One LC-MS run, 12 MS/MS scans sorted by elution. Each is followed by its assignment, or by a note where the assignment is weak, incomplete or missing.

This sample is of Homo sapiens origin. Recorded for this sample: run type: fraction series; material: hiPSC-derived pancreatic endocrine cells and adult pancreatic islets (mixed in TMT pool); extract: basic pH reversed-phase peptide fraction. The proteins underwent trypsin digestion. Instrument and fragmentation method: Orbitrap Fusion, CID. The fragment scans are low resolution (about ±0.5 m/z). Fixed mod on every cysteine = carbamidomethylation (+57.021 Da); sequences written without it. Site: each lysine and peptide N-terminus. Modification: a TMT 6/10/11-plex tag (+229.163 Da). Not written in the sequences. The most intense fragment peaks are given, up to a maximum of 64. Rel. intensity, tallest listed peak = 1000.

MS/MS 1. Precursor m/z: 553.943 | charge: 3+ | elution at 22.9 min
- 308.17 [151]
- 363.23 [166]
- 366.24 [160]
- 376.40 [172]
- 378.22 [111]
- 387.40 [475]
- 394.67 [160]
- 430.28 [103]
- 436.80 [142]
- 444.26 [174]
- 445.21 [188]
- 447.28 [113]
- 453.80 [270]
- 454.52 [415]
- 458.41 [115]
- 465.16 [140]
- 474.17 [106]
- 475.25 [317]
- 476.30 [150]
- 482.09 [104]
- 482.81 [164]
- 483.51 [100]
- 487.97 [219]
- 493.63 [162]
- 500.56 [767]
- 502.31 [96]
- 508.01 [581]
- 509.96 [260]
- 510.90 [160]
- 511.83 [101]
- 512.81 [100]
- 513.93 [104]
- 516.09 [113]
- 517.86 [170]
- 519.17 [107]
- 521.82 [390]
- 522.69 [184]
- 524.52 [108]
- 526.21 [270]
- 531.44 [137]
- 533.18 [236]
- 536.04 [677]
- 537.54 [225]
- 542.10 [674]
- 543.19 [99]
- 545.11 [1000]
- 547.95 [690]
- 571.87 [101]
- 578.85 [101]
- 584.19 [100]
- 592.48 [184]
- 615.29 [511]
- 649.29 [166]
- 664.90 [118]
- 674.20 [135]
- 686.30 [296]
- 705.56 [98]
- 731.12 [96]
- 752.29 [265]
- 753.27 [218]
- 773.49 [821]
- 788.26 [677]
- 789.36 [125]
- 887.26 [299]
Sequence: IDSEGGVSAN[+0.9840]HTSR
ID confidence: 0.99
Not ruled out: -
Calculated monoisotopic mass: 1658.8063 Da
Bonds covered: 8 of 13
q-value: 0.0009
Fragment assignments:
m/z 545.11: b3
m/z 773.49: y7
m/z 547.95: prec-H2O³⁺
m/z 788.26: b6
m/z 615.29: y5
m/z 387.40: y7²⁺
m/z 686.30: y6
m/z 487.97: b8²⁺
m/z 444.26: b7²⁺
m/z 649.29: b11²⁺
m/z 363.23: y3
m/z 493.63: y10²⁺
m/z 436.80: y8²⁺
m/z 465.16: y9²⁺
m/z 674.20: b4
m/z 789.36: b6 13C
m/z 430.28: a2

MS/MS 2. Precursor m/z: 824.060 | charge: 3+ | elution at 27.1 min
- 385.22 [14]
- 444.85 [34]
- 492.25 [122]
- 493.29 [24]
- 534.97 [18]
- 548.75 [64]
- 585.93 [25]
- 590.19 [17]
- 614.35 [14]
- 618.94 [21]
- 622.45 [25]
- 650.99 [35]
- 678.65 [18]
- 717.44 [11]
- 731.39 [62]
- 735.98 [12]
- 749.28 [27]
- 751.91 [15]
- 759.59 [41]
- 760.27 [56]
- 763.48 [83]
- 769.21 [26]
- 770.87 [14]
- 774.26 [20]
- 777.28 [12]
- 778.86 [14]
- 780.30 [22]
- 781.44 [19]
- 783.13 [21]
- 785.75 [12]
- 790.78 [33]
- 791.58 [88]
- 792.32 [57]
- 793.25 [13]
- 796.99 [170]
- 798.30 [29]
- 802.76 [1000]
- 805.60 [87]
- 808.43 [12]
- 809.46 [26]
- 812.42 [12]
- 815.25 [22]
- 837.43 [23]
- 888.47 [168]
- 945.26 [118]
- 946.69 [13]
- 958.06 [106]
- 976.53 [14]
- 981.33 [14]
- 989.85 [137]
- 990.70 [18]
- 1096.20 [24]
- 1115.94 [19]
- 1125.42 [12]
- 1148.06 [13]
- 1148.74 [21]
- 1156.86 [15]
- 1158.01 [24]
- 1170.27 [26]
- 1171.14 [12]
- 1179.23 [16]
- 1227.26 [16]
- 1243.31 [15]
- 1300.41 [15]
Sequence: RGP[+15.9949]P[+15.9949]GAP[+15.9949]GEM[+15.9949]GPQGPP[+15.9949]GEP[+15.9949]GFR
ID confidence: 0.65
Not ruled out: another sequence or form - 0.35
Fragment assignments:
m/z 888.47: y8
m/z 989.85: b18²⁺
m/z 492.25: y4
m/z 945.26: y9
m/z 958.06: y19²⁺
m/z 791.58: b14²⁺ or y7
m/z 763.48: b13²⁺
m/z 548.75: b9²⁺
m/z 650.99: b11²⁺
m/z 444.85: y8²⁺
m/z 585.93: y11²⁺
m/z 622.45: b10²⁺
m/z 493.29: y4 13C
m/z 837.43: y16²⁺
m/z 780.30: b6-NH3
m/z 1148.74: b21²⁺
m/z 774.26: y7-NH3

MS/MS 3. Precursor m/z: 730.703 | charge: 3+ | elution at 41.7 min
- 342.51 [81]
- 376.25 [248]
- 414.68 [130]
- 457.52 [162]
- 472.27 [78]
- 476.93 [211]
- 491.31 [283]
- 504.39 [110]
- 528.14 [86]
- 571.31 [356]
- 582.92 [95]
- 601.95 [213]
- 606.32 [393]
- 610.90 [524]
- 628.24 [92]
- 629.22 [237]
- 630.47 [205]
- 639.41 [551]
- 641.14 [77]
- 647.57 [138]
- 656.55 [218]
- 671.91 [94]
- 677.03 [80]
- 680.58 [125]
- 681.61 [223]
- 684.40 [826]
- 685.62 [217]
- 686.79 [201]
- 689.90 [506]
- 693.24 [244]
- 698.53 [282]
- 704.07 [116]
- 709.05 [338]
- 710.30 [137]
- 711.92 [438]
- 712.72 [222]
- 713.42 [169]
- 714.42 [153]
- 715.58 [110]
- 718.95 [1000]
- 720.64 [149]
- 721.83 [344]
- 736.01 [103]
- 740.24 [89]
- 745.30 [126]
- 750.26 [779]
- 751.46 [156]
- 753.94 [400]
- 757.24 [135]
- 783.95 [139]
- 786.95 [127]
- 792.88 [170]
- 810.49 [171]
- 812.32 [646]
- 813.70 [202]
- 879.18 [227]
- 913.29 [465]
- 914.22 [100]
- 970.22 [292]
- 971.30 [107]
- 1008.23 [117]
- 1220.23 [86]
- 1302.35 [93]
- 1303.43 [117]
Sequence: NQVIQTGPDEEGSDDK
ID confidence: 0.99
Not ruled out: -
Calculated monoisotopic mass: 2189.0854 Da
Bonds covered: 13 of 15
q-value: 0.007
Cleavage: one end was not made by the enzyme
Fragment assignments:
m/z 684.40: b4
m/z 750.26: y5
m/z 812.32: b5
m/z 639.41: y10²⁺
m/z 610.90: y9²⁺
m/z 689.90: y11²⁺
m/z 913.29: b6
m/z 711.92: b11-H2O²⁺
m/z 753.94: y12²⁺
m/z 606.32: y3
m/z 571.31: b3
m/z 491.31: y2
m/z 376.25: y1
m/z 693.24: y4
m/z 879.18: y6
m/z 656.55: b10²⁺
m/z 810.49: y13²⁺
m/z 792.88: b13²⁺
m/z 720.64: b11²⁺
m/z 783.95: b13-H2O²⁺
m/z 1008.23: y7
m/z 914.22: b6 13C
m/z 582.92: b9-H2O²⁺
m/z 472.27: b2

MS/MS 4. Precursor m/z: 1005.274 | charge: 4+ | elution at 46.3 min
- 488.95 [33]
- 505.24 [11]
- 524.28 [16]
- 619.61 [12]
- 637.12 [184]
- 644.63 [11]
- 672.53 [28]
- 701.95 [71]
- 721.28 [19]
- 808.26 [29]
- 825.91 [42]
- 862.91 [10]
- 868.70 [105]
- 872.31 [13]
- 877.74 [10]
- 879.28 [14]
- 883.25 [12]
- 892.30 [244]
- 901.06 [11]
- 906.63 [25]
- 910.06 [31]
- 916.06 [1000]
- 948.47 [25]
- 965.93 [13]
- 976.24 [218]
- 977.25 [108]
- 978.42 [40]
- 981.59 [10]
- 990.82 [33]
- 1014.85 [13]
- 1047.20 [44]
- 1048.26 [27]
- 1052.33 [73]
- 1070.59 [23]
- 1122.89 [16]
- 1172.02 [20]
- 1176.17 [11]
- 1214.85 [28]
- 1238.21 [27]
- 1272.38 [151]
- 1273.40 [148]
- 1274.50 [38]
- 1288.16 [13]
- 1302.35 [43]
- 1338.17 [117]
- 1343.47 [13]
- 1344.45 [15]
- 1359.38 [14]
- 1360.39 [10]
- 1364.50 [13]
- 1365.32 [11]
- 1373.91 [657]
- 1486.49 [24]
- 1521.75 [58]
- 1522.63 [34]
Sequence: AGETPSEEKKGEGDAATEQAAPQAPASSEEK as its M+1 isotope
ID confidence: 0.75
Not ruled out: AGETPSEEKKGEGDAATEQ[+0.9840]AAPQAPASSEEK - 0.15
Fragment assignments (top candidate):
m/z 916.06: b21³⁺
m/z 892.30: b20³⁺ or b11-H2O²⁺
m/z 976.24: y7
m/z 637.12: y10²⁺
m/z 1272.38: y10
m/z 1273.40: y10 13C
m/z 1338.17: b20²⁺
m/z 977.25: y7 13C
m/z 868.70: b19³⁺
m/z 1047.20: y8
m/z 808.26: y5
m/z 1238.21: b18²⁺
m/z 1048.26: y8 13C

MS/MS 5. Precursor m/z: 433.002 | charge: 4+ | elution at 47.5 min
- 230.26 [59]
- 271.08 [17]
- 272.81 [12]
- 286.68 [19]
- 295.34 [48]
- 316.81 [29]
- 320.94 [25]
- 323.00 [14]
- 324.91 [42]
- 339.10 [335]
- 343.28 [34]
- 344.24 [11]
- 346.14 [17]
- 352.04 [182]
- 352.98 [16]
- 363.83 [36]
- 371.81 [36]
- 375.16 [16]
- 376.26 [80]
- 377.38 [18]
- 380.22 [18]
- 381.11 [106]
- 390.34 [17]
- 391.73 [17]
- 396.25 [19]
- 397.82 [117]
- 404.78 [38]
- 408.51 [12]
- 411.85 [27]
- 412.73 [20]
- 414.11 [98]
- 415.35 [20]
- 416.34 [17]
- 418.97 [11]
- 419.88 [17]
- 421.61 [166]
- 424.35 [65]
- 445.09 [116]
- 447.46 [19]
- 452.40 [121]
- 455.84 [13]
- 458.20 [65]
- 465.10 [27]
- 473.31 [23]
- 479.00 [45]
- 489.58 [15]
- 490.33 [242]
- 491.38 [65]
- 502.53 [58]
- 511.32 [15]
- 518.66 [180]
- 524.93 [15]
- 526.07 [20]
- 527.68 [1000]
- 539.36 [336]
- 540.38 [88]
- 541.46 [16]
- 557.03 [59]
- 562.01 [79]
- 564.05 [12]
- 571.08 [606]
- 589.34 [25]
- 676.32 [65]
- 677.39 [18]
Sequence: IPVHPN[+0.9840]DHVNK
ID confidence: 0.95
Not ruled out: -
Calculated monoisotopic mass: 1727.9724 Da
Bonds covered: 7 of 10
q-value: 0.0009
Fragment assignments:
m/z 527.68: y7²⁺
m/z 571.08: b8²⁺
m/z 539.36: b3
m/z 339.10: b4²⁺
m/z 490.33: y2
m/z 352.04: y7³⁺
m/z 518.66: y7-H2O²⁺ or y7-NH3²⁺
m/z 421.61: y5²⁺
m/z 397.82: y8³⁺
m/z 445.09: b6²⁺
m/z 381.11: b8³⁺
m/z 414.11: b9³⁺
m/z 540.38: b3 13C
m/z 376.26: y1
m/z 491.38: y2 13C
m/z 676.32: b4
m/z 343.28: b1
m/z 589.34: y3
m/z 473.31: y2-NH3
m/z 677.39: b4 13C
m/z 377.38: y1 13C

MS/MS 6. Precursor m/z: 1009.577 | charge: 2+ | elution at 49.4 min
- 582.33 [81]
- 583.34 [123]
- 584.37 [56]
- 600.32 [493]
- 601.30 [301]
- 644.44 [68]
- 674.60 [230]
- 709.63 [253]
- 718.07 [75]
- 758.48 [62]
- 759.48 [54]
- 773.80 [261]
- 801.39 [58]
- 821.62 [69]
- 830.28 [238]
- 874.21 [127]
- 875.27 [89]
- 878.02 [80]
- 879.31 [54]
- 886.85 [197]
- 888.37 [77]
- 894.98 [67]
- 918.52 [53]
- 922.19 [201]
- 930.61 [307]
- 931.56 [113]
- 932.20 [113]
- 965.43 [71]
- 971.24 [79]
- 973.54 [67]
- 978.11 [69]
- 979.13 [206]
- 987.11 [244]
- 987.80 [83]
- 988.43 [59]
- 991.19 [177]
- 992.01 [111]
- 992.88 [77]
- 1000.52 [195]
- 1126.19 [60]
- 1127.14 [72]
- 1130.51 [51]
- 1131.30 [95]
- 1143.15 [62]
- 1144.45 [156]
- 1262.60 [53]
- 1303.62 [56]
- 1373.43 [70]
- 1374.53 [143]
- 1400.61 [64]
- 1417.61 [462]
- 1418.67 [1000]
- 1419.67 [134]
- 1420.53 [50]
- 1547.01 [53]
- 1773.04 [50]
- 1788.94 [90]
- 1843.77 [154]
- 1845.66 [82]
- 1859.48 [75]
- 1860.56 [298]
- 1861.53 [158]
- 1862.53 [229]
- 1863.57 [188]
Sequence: GKTEQQTADQLLAR as its M+1 isotope
ID confidence: 0.45
Not ruled out: GKTEQQ[+0.9840]TADQLLAR - 0.25; GKTEQQTADQ[+0.9840]LLAR - 0.20; GKTEQ[+0.9840]QTADQLLAR - 0.10
Fragment assignments (top candidate):
m/z 600.32: y5
m/z 1417.61: b9
m/z 922.19: b13²⁺
m/z 874.21: b4
m/z 583.34: y5-NH3
m/z 875.27: b4 13C
m/z 582.33: y5-H2O
m/z 1373.43: y12
m/z 644.44: b2
m/z 1400.61: b9-NH3
m/z 584.37: y5-NH3 13C
m/z 1130.51: b6

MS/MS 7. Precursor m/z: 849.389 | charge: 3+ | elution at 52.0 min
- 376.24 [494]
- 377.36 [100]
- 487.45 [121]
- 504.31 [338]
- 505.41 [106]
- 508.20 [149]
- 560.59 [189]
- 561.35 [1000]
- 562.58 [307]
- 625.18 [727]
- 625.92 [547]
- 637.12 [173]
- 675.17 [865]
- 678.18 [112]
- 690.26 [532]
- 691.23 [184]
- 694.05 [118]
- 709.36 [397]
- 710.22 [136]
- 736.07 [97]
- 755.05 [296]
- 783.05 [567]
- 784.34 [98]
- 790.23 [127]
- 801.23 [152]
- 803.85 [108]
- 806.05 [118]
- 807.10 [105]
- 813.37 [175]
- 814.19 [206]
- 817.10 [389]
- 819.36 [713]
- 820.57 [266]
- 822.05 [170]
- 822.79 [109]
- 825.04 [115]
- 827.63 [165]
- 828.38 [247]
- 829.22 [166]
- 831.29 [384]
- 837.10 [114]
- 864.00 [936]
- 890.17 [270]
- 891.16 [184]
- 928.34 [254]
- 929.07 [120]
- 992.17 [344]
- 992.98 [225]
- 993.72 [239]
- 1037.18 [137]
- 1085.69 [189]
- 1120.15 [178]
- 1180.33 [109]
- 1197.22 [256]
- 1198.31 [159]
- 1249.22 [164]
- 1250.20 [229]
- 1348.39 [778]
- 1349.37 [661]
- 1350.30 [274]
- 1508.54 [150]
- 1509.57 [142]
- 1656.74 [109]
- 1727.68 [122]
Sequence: CCQGQEQEVCFAEEGQK as its M+1 isotope
ID confidence: 0.99
Not ruled out: -
Calculated monoisotopic mass: 2544.1449 Da
Bonds covered: 12 of 16
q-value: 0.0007
Fragment assignments:
m/z 561.35: y3
m/z 864.00: b12²⁺
m/z 675.17: b9²⁺
m/z 1348.39: b9
m/z 625.18: b8²⁺
m/z 819.36: y5
m/z 1349.37: b9 13C
m/z 690.26: y4
m/z 376.24: y1
m/z 992.17: b6
m/z 504.31: y2
m/z 755.05: b10²⁺
m/z 890.17: y6
m/z 928.34: b13²⁺
m/z 828.38: b11²⁺
m/z 1085.69: b16²⁺
m/z 891.16: y6 13C
m/z 691.23: y4 13C
m/z 1120.15: b7
m/z 1249.22: b8
m/z 801.23: y5-H2O
m/z 1508.54: b10
m/z 1509.57: b10 13C
m/z 1037.18: y7
m/z 678.18: b3
m/z 505.41: y2 13C
m/z 377.36: y1 13C

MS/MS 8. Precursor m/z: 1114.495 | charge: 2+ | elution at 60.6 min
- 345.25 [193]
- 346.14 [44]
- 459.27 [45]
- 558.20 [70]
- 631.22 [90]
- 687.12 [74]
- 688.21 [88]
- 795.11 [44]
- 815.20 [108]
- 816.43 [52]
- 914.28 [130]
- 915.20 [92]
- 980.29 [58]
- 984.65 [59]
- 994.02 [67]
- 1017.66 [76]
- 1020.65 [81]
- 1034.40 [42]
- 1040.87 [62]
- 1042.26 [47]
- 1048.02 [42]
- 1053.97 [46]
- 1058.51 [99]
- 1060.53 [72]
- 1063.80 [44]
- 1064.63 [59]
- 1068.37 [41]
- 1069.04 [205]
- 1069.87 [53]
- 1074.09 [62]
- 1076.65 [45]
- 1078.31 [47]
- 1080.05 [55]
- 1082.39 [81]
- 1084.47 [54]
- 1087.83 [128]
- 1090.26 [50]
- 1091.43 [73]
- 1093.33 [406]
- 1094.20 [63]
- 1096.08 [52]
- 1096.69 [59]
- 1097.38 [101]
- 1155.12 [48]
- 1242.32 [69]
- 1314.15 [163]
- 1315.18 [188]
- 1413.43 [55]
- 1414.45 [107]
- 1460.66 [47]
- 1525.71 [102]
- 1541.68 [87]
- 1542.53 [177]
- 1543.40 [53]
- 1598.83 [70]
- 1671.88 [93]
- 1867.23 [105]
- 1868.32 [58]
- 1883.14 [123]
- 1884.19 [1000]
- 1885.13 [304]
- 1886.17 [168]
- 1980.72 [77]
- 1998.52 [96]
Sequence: N[+0.9840]NVEQVCCSFECQPAR
ID confidence: 0.90
Not ruled out: NN[+0.9840]VEQVCCSFECQPAR - 0.10
Calculated monoisotopic mass: 2226.9659 Da
Bonds covered: 7 of 15
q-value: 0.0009
Fragment assignments (top candidate):
m/z 1884.19: y15
m/z 1885.13: y15 13C
m/z 345.25: b1
m/z 914.28: b6
m/z 815.20: b5
m/z 915.20: b6 13C
m/z 631.22: y5
m/z 1541.68: y12
m/z 558.20: b3
m/z 1413.43: y11
m/z 459.27: b2

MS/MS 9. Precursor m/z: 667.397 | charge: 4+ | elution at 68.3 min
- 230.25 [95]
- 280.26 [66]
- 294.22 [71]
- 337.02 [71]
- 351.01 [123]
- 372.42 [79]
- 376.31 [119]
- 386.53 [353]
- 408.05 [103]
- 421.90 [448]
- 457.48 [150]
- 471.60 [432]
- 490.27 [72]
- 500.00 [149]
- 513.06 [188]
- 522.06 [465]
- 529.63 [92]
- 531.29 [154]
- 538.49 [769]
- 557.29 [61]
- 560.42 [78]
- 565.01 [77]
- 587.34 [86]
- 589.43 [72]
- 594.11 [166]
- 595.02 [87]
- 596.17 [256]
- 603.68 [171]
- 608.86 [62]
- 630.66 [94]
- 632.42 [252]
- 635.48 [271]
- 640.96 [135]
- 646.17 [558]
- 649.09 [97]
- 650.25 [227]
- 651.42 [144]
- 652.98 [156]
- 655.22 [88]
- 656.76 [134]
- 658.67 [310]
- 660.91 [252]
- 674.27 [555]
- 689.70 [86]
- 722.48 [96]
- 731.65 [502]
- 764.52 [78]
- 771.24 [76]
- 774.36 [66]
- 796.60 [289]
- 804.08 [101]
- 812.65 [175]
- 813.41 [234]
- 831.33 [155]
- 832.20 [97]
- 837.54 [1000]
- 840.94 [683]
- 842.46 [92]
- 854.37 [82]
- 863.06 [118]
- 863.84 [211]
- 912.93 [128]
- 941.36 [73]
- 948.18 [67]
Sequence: KLAAVTYN[+0.9840]GVDNNKNK
ID confidence: 0.95
Not ruled out: -
Calculated monoisotopic mass: 2665.5574 Da
Bonds covered: 12 of 15
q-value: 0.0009
Fragment assignments:
m/z 538.49: y5²⁺
m/z 674.27: y8²⁺
m/z 731.65: y9²⁺
m/z 522.06: b6²⁺
m/z 421.90: b4²⁺
m/z 471.60: b5²⁺
m/z 386.53: b3²⁺
m/z 796.60: b11²⁺
m/z 660.91: b8²⁺
m/z 813.41: y10²⁺
m/z 863.84: y11²⁺
m/z 912.93: y12²⁺
m/z 351.01: b2²⁺
m/z 376.31: y1
m/z 842.46: b4
m/z 689.70: b9²⁺
m/z 587.34: b1
m/z 490.27: y2
m/z 294.22: b1²⁺

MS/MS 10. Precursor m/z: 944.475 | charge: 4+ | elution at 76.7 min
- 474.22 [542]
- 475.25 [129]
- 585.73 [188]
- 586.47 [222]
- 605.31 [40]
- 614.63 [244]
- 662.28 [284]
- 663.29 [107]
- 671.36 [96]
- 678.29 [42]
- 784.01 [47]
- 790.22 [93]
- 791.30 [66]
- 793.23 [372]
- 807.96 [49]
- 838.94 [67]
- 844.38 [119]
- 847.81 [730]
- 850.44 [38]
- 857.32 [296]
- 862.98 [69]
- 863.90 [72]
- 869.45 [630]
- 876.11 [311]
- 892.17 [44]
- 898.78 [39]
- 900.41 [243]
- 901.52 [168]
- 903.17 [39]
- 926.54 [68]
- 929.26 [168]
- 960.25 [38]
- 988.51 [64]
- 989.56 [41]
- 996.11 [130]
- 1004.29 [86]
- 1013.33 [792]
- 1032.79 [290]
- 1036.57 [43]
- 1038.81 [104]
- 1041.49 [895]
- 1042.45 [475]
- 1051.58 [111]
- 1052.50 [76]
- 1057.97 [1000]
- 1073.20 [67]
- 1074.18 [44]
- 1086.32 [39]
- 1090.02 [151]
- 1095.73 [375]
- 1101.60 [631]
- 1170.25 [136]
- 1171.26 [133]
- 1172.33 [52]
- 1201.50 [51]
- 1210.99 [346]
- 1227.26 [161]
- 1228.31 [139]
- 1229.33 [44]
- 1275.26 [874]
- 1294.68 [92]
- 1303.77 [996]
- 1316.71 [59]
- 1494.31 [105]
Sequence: GLP[+15.9949]GTP[+15.9949]GTDGP[+15.9949]KGASGPAGPP[+15.9949]GAQGPP[+15.9949]GLQGMP[+15.9949]GER
ID confidence: 0.70
Not ruled out: another sequence or form - 0.30
Fragment assignments:
m/z 1041.49: b19²⁺
m/z 1013.33: b18²⁺
m/z 474.22: y4
m/z 1095.73: y24²⁺
m/z 793.23: b12²⁺
m/z 1210.99: b23²⁺
m/z 876.11: y18²⁺
m/z 857.32: b14²⁺
m/z 1032.79: b19-H2O²⁺
m/z 662.28: y6
m/z 614.63: y12²⁺ or b11²⁺
m/z 900.41: b15²⁺
m/z 585.73: y11²⁺
m/z 929.26: b16²⁺
m/z 1090.02: b20²⁺
m/z 475.25: y4 13C
m/z 663.29: y6 13C
m/z 671.36: b5
m/z 790.22: y7
m/z 1004.29: b18-H2O²⁺
m/z 988.51: y21²⁺
m/z 678.29: y13²⁺
m/z 605.31: y5

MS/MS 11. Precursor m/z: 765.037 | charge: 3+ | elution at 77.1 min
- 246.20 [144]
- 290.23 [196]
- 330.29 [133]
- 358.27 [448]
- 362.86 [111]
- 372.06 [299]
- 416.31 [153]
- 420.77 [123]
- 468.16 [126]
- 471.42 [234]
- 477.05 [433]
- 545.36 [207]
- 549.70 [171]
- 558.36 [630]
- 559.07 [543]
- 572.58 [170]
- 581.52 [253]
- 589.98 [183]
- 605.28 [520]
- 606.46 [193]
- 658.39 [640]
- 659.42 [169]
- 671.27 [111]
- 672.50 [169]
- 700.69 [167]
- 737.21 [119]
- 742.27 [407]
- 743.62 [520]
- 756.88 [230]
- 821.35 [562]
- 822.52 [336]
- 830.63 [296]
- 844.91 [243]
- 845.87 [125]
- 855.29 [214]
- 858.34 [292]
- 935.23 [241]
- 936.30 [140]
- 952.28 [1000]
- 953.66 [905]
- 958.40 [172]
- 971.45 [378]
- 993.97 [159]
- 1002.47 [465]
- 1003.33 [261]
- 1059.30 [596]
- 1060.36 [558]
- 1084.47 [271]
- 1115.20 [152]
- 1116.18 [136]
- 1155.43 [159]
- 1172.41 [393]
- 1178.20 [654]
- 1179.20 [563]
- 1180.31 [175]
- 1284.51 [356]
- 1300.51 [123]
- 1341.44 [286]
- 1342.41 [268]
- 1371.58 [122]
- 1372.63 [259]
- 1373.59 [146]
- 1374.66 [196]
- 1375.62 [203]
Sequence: ADELYNQDYPIHSVEDR
ID confidence: 0.99
Not ruled out: -
Calculated monoisotopic mass: 2292.0861 Da
Bonds covered: 11 of 16
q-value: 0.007
Cleavage: one end was not made by the enzyme
Fragment assignments:
m/z 952.28: y8
m/z 658.39: b4
m/z 558.36: y9²⁺
m/z 821.35: b5
m/z 605.28: y5
m/z 1002.47: b15²⁺
m/z 477.05: y8²⁺
m/z 742.27: y6
m/z 822.52: b5 13C
m/z 1341.44: b9
m/z 1342.41: b9 13C
m/z 844.91: b12²⁺
m/z 935.23: b6
m/z 855.29: y7
m/z 545.36: b3
m/z 290.23: y2
m/z 606.46: y5 13C
m/z 589.98: b8²⁺
m/z 659.42: b4 13C
m/z 416.31: b2
m/z 936.30: b6 13C
m/z 737.21: y12²⁺

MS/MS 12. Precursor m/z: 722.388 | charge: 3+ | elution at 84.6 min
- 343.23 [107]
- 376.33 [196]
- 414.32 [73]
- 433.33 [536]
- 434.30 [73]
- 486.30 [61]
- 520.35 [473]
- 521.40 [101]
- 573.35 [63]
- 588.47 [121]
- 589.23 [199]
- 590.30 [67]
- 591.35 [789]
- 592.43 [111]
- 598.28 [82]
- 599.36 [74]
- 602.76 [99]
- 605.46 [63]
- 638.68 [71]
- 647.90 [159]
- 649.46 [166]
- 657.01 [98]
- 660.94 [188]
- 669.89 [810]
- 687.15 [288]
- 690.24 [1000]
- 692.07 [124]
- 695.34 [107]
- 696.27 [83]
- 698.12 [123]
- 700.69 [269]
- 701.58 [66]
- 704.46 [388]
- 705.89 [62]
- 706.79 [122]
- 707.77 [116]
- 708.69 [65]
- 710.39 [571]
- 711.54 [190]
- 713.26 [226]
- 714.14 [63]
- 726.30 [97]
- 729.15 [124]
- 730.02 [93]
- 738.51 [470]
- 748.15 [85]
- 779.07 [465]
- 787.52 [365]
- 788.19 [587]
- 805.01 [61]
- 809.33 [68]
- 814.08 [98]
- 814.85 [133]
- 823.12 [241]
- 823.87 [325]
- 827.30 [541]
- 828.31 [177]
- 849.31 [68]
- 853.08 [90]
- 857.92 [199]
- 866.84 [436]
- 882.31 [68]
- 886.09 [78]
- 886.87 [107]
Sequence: LPSAQTPN[+0.9840]GTDYVASGK
ID confidence: 0.95
Not ruled out: -
Calculated monoisotopic mass: 2164.1418 Da
Bonds covered: 8 of 16
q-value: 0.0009
Fragment assignments:
m/z 669.89: y11²⁺
m/z 591.35: y4
m/z 788.19: b13²⁺
m/z 433.33: y2
m/z 520.35: y3
m/z 738.51: b12²⁺
m/z 779.07: b13-H2O²⁺
m/z 866.84: b15²⁺
m/z 823.87: b14²⁺
m/z 857.92: b15-H2O²⁺
m/z 376.33: y1
m/z 647.90: b11-H2O²⁺
m/z 592.43: y4 13C
m/z 343.23: b1
m/z 521.40: y3 13C
m/z 657.01: b11²⁺
m/z 434.30: y2 13C
m/z 573.35: y4-H2O